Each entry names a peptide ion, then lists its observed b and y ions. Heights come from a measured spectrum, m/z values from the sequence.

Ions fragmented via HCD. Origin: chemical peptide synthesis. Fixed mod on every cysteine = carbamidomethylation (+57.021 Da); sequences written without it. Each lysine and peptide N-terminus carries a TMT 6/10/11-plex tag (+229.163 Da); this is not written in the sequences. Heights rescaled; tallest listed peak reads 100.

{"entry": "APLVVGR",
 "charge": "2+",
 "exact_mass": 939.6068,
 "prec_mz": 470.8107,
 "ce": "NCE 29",
 "peak_list": [[175.119, 35, "y1+"], [232.140, 3, "y2+"], [301.207, 71, "b1+"], [320.711, 6, "y6++"], [331.209, 2, "y3+"], [430.277, 3, "y4+"], [511.344, 24, "b3+"], [610.413, 60, "b4+"], [640.414, 100, "y6+"], [709.481, 33, "b5+"], [766.502, 27, "b6+"]]}

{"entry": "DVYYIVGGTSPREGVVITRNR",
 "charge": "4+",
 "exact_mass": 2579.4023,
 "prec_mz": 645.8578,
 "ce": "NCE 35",
 "peak_list": [[175.119, 18, "y1+"], [289.162, 4, "y2+"], [345.197, 21, "b1+"], [432.921, 4, "y11+++"], [444.266, 36, "b2+"], [445.263, 7, "y3+"], [457.780, 7, "y8++"], [533.629, 7, "y15+++"], [546.311, 4, "y4+"], [566.652, 25, "y16+++"], [604.346, 7, "y17+++"], [607.329, 96, "b3+"], [659.395, 4, "y5+"], [769.414, 7, "b12++"], [770.392, 100, "b4+"], [799.940, 50, "y15++"], [802.771, 4, "b20+++"], [849.474, 32, "y16++"], [883.476, 29, "b5+"], [906.016, 7, "y17++"], [987.548, 4, "y18++"]]}

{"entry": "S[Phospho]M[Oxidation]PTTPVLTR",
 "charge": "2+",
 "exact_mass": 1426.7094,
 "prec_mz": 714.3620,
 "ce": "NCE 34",
 "peak_list": [[175.119, 100, "y1+"], [276.167, 17, "y2+"], [389.251, 13, "y3+"], [397.169, 63, "b1+"], [442.764, 4, "y8++"], [488.319, 2, "y4+"], [544.204, 5, "b2+"], [585.372, 50, "y5+"], [686.420, 27, "y6+"], [787.467, 7, "y7+"], [843.352, 5, "b5+"], [884.520, 80, "y8+"], [1031.555, 8, "y9+"], [1039.473, 3, "b7+"]]}